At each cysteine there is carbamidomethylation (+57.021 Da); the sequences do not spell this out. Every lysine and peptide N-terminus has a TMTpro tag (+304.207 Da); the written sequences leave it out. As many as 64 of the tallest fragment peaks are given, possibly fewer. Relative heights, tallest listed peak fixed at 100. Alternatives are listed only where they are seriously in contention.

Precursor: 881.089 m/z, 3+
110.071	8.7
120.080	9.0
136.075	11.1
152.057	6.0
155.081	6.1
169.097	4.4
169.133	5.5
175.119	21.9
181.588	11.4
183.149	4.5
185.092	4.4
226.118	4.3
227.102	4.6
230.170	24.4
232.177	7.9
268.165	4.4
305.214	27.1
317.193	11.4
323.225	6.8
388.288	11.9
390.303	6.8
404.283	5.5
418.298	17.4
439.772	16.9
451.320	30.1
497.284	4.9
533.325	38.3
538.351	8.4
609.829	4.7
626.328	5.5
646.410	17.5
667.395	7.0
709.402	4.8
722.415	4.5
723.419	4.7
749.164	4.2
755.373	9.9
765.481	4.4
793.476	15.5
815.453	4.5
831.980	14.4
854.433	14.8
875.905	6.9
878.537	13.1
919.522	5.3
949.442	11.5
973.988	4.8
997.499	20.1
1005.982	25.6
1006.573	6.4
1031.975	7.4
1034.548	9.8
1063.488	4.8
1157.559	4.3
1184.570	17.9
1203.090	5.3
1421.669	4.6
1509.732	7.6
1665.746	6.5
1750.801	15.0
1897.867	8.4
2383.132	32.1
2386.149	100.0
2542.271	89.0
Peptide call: IDLFGS[+79.9663]DEEEEDKEAAR
Conf.: very high, 99%
Mods: phosphorylation on S6; Chemical formula: C97[13C]14H176N23[15N]4O44P; Theoretical neutral mass: 2640.2453 Da; Bonds covered: 10 of 16; Protein: Elongation factor 1-delta (Eef1d, P57776); Residues: 157-173; Species: Mus musculus; Measured neutral mass: 2640.245 Da
Peak assignments:
ion	m/z
imm(F)	120.080
y1	175.119
intact tag	305.214
y3	317.193
a1	390.303
b1	418.298
y5 2+	439.772
y6 2+	497.284
b2	533.325
y8 2+	626.328
b3	646.410
y10 2+	755.373
a4	765.481
b4	793.476
y13-H3PO4 2+	875.905
y5	878.537
b6-H3PO4	919.522
y14-H3PO4 2+	949.442
y15-H3PO4 2+	1005.982
b7-H3PO4	1034.548
y16-H3PO4 2+	1063.488
b10-H3PO4	1421.669
y10	1509.732
b12-H3PO4	1665.746
y13-H3PO4	1750.801
y14-H3PO4	1897.867

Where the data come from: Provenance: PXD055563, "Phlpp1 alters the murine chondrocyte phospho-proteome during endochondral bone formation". The sample under study is from Mus musculus. Recorded for this sample: material: chondrocytes; extract: phosphopeptide enriched (Fe-NTA); fraction: 04. Protease: trypsin. Instrument used: Orbitrap Fusion Lumos.